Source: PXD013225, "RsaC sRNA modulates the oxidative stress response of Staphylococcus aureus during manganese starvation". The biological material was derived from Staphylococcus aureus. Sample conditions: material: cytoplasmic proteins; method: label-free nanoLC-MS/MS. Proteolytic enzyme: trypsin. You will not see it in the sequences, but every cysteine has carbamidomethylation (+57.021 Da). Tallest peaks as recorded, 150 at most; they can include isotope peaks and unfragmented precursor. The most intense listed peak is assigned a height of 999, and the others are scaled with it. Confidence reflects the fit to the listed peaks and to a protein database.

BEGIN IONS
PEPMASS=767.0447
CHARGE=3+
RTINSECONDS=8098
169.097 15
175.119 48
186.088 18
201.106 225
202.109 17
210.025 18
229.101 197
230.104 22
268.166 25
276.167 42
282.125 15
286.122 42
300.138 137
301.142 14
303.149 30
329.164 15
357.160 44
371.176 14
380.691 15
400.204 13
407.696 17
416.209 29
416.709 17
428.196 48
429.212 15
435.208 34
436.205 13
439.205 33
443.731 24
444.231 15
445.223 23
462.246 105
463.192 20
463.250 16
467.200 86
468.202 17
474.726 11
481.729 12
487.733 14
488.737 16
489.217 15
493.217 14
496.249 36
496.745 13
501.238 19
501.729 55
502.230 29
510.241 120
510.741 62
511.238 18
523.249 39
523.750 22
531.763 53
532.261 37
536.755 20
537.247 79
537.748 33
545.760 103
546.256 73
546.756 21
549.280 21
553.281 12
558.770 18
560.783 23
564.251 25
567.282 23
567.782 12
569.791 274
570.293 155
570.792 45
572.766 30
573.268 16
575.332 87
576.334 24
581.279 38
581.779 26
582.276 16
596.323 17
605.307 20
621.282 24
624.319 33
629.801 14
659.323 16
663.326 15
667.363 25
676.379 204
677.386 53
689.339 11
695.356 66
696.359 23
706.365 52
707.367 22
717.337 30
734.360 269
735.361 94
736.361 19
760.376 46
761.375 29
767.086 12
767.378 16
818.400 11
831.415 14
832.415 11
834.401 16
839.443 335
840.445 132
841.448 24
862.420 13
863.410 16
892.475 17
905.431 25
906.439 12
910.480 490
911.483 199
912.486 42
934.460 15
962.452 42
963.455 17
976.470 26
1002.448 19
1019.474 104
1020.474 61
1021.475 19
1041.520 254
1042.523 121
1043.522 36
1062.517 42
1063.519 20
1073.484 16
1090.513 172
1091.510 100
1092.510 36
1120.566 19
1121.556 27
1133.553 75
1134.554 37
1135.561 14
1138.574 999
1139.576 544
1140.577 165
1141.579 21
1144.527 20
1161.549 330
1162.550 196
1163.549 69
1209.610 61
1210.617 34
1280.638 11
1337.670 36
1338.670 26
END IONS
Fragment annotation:
y(9): 1138.574
y(9) isotope: 1139.576
y(7): 910.480
y(6): 839.443
b(13): 1161.549
y(9)++: 569.791
b(8): 734.360
y(8): 1041.520
int. PM-CO: 201.106
y(5): 676.379
y(7) isotope: 911.483
int. PM: 229.101
b(13) isotope: 1162.550
b(12): 1090.513
y(9) 2nd isotope: 1140.577
y(9)++ isotope: 570.293
int. APM: 300.138
y(6) isotope: 840.445
y(8) isotope: 1042.523
b(11)++: 510.241
y(3): 462.246
b(11): 1019.474
b(12)++: 545.760
b(12) isotope: 1091.510
b(8) isotope: 735.361
y(4): 575.332
b(5): 467.200
b(12)-NH3++: 537.247
a(13): 1133.553
b(12)++ isotope: 546.256
b(13) 2nd isotope: 1163.549
b(11)++ isotope: 510.741
b(11) isotope: 1020.474
y(10): 1209.610
b(11)-NH3++: 501.729
y(5) isotope: 677.386
a(8): 706.365
y(1): 175.119
int. PMGAA: 428.196
y(9)++ 2nd isotope: 570.792
int. PMGA: 357.160
int. PMG: 286.122
y(2): 276.167
a(12): 1062.517
y(7) 2nd isotope: 912.486
b(10): 962.452
b(13)++: 581.279
a(13) isotope: 1134.554
y(12): 1337.670
b(12) 2nd isotope: 1092.510
y(8) 2nd isotope: 1043.522
y(10) isotope: 1210.617
b(12)-NH3++ isotope: 537.748
a(5): 439.205
b(8)-NH3: 717.337
b(13)-NH3++: 572.766
b(9)++: 416.209
b(11)-NH3++ isotope: 502.230
y(9)-NH3: 1121.556
y(12) isotope: 1338.670
b(13)++ isotope: 581.779
int. PGL: 268.166
b(6): 564.251
y(6) 2nd isotope: 841.448
y(4) isotope: 576.334
y(9)-H2O++: 560.783
y(3)-NH3: 445.223
int. PM isotope: 230.104
a(8) isotope: 707.367
y(9) 3rd isotope: 1141.579
b(12)++ 2nd isotope: 546.756
b(13)-NH3: 1144.527
a(12) isotope: 1063.519
b(12)-H2O++: 536.755
y(10)++: 605.307
b(8) 2nd isotope: 736.361
b(11)-NH3: 1002.448
y(9)-H2O: 1120.566
b(11) 2nd isotope: 1021.475
b(11)-H2O++: 501.238
b(2): 186.088
b(11)++ 2nd isotope: 511.238
b(9)-NH3++: 407.696
b(5) isotope: 468.202
b(9)++ isotope: 416.709
b(10) isotope: 963.455
y(7)-H2O: 892.475
int. PM-CO isotope: 202.109
b(13)-NH3++ isotope: 573.268
b(12)-NH3: 1073.484
b(13)++ 2nd isotope: 582.276
y(3) isotope: 463.250
a(10): 934.460
int. AP: 169.097
int. APM isotope: 301.142
a(13) 2nd isotope: 1135.561
b(9): 831.415
int. AAPM: 371.176
b(14)++: 629.801
b(10)++: 481.729
int. PGLPMG: 553.281
y(11): 1280.638
b(9) isotope: 832.415
Putative peptide: ANSGHPGLPMGAAPMAYTLWTR, 0.99
Mods: none | Calculated mass: 2298.1038 Da | Explained intensity: 89% | Bond coverage: 17 of 21 | Source protein: Transketolase (tkt, P66962) | Residues: 24-45 | Measured neutral mass: 2298.112 Da | Residues whose order the peaks leave open: A1-N2, S3-H5, G7-L8